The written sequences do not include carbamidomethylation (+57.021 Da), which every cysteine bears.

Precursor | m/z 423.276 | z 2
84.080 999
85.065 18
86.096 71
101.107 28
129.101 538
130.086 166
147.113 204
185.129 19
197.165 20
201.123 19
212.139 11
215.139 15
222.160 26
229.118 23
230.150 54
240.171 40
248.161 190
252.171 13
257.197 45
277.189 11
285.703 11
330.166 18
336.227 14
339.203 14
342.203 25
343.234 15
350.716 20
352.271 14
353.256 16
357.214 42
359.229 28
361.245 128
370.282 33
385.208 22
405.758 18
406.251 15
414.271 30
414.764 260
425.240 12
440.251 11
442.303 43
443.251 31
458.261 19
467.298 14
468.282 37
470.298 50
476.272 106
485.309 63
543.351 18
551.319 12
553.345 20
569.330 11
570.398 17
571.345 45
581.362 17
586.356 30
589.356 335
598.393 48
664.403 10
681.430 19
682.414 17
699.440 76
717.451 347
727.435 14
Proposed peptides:
#1 KKIDITK (prob. 0.99)
Chemical formula: C38H72N10O11
Calculated mass: 844.5382 Da
Matched intensity: 92%
Backbone bonds with an ion: 6 of 6
Species: Pisum sativum
Residues whose order the peaks leave open: none
Fragment matches: imm K-NH3 84.080, y1-H2O 129.101, y6 717.451, y5 589.356, parent-NH3++ 414.764, y1 147.113, y2 248.161, y1-NH3 130.086, y3 361.245, y4 476.272, b6 699.440, imm L/I 86.096, b4 485.309, y2-H2O 230.150, int. KIDI 470.298, b5 598.393, y5-H2O 571.345, b2 257.197, int. KID 357.214, b2-NH3 240.171, b4-NH3 468.282, b3 370.282, int. IDIT 443.251, parent-H2O++ 414.271, y6++ 359.229, a1 101.107, int. IDI 342.203, int. ID 229.118, y6-NH3++ 350.716, int. ID-CO 201.123, y4-H2O 458.261, b6-H2O 681.430, int. DIT 330.166, b6-NH3 682.414, b5-NH3 581.362, a5 570.398, b3-NH3 353.256, int. IT 215.139, y3-H2O 343.234, b3-H2O 352.271, b4-H2O 467.298

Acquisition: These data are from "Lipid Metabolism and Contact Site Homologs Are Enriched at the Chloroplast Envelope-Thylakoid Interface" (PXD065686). The origin of the sample is Lathyrus oleraceus. Conditions of this sample: material: chloroplast membrane fraction; extract: sucrose gradient membrane fraction, in-gel tryptic digest. Enzyme: trypsin. Measured on Orbitrap Eclipse.